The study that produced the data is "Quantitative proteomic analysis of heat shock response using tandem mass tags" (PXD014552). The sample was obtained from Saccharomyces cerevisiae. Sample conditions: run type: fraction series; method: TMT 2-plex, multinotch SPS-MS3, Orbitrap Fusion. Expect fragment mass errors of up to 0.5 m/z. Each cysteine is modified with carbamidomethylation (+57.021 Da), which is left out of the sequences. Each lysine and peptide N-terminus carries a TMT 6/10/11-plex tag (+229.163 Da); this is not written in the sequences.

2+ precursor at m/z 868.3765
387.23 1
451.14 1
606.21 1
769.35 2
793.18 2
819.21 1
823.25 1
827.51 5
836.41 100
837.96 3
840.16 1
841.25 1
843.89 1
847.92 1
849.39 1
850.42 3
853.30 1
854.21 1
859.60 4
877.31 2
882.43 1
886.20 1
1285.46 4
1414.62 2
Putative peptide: no reliable match